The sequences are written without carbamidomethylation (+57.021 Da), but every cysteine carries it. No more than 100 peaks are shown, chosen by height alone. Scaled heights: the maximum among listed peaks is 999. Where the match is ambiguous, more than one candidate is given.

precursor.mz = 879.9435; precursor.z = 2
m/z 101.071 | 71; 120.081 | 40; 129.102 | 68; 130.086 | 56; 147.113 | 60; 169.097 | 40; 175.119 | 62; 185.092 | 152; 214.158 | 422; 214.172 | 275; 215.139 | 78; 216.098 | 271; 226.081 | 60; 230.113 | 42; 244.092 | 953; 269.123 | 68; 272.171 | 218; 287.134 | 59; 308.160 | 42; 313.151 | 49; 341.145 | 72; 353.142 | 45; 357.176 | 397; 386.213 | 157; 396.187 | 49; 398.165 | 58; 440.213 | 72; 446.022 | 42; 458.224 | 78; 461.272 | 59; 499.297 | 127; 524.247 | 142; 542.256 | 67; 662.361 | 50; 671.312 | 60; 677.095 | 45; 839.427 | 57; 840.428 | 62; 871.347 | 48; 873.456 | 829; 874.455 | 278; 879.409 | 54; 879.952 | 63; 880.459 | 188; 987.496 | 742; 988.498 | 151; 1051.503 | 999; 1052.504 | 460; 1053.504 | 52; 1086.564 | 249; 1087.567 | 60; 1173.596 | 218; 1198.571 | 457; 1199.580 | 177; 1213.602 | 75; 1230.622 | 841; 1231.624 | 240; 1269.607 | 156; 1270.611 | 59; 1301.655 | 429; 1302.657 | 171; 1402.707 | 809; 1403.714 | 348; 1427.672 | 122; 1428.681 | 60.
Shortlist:
- NEITAGSVNPNYINPR (very strong)
Modifications: none; Molecular formula: C75H119N23O26; Intensity explained: 61%; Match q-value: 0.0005; Precursor neutral mass: 1757.872 Da; Order taken from the database: N1-E2, P10-N11
Annotated peaks:
- y1, 175.12
- IT internal, 215.14
- a2, 216.10
- b2-H2O, 226.08
- TAG internal, 230.11
- b2, 244.09
- y2, 272.17
- b3, 357.18
- y3, 386.21
- b4-H2O, 440.21
- b4, 458.22
- y4, 499.30
- y5, 662.36
- y7, 873.46
- y7 isotope, 874.46
- y8, 987.50
- y8 isotope, 988.50
- y9, 1086.56
- y9 isotope, 1087.57
- y10, 1173.60
- y11-NH3, 1213.60
- y11, 1230.62
- y11 isotope, 1231.62
- y12, 1301.66
- y12 isotope, 1302.66
- y13, 1402.71
- y13 isotope, 1403.71

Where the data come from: Sample conditions: organism: microbial mat metagenome (Epsilon- and Gammaproteobacteria); material: filamentous microbial biofilm; setting: shallow-water marine gas vent, about 3 m depth; extract: total protein, Laemmli buffer and urea, in-gel trypsin digest; method: label-free nanoLC-MS/MS, C18, Q Exactive HF, data-dependent acquisition. The digest was prepared with trypsin.